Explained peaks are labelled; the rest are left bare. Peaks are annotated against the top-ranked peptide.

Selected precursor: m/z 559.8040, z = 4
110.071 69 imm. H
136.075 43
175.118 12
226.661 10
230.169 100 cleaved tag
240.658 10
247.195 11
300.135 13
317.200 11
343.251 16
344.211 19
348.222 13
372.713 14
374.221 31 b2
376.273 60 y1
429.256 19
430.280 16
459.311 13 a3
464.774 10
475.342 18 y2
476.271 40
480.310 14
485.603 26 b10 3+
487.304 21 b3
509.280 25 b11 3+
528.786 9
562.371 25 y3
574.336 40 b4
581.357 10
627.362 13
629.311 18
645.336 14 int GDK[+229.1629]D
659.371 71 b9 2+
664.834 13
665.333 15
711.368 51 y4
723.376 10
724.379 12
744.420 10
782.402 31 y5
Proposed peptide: [+229.1629]-GSLSVGDK[+229.1629]DHAC[+45.9877]SVK[+229.1629]
Confidence: 0.99
Modified residues: a TMT 6/10/11-plex tag on the N-terminus, a TMT 6/10/11-plex tag on K8, methylthio (MMTS) blocking on C12 and a TMT 6/10/11-plex tag on K15 | Elemental formula: C86[13C]12H165N22[15N]3O29S2 | Precursor mass error: -4.1 ppm | Explained intensity: 61% | Bonds covered: 9 of 14 | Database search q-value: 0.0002 | Neutral mass: 2235.187 Da

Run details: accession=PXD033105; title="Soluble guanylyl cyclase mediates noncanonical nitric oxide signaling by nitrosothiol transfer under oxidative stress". The study covers Mus musculus and Rattus norvegicus. The study asks how soluble guanylyl cyclase (GC1) alpha subunit transfers nitrosothiols to other proteins (transnitrosation) under oxidative stress, including to oxidized thioredoxin 1 and RhoA. Cysteine S-nitrosation targets were identified by TMT-labelled quantitative proteomics with biotin-switch enrichment of modified peptides. Digestion of the proteins employed trypsin. For these measurements the instrument was Q Exactive HF.